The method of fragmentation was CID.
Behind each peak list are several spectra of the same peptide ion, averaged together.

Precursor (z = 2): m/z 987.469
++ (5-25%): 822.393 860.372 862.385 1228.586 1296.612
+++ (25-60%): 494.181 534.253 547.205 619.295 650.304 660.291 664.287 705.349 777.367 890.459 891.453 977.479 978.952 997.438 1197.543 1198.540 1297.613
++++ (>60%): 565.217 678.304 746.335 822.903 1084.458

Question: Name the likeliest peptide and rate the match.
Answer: ASGDYAIVISHNPDNGTSR
Certainty: secure

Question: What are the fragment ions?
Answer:
b5 494.181
y5 534.253
b6-H2O 547.205
b6 565.217
a7 650.304
b7-H2O 660.291
b7 678.304
y13++ 705.349
y7 746.335
b8 777.367
y15++ 822.393
y8 860.372
b9 890.459
b9 iso1 891.453
b10 977.479
precursor-NH3++ 978.952
y9 997.438
y10 1084.458
y11 1197.543
y11 iso1 1198.540
b12 1228.586
y12 1296.612